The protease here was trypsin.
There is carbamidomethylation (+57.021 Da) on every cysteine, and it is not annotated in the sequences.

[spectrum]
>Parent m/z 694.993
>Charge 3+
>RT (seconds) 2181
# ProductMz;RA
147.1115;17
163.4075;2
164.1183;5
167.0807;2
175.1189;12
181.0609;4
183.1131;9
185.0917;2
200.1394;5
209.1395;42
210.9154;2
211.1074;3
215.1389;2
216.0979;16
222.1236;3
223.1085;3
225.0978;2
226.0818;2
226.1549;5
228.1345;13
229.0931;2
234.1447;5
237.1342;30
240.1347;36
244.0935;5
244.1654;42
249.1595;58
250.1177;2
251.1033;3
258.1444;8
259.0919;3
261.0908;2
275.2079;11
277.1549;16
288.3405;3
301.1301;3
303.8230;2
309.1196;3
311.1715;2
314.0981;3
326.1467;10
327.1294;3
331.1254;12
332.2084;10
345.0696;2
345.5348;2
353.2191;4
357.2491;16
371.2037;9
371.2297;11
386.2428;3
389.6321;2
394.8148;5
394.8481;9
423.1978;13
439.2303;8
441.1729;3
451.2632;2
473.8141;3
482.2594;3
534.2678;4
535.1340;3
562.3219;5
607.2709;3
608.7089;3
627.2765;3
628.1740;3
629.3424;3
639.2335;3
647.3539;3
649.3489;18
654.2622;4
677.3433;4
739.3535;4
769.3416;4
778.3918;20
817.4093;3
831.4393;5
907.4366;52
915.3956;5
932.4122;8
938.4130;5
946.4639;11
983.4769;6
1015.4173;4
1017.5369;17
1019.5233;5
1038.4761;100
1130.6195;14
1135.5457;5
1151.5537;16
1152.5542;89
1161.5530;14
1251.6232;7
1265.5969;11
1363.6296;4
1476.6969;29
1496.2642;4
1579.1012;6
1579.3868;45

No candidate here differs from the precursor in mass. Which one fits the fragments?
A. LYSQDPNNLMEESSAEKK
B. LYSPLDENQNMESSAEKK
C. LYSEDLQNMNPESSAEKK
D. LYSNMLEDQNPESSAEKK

Candidate A.

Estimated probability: 0.99
What each peak is: 147.1115 y1 | 249.1595 a2 | 275.2079 y2 | 277.1549 b2 | 326.1467 internal PNN | 327.1294 internal DPN | 331.1254 internal SQD | 386.2428 y3-H2O | 439.2303 internal PNNL | 441.1729 internal DPNN | 562.3219 y5 | 607.2709 b5 | 649.3489 y6 | 778.3918 y7 | 907.4366 y8 | 915.3956 b8-NH3 | 932.4122 b8 | 1038.4761 y9 | 1151.5537 y10 | 1265.5969 y11 | 1476.6969 y13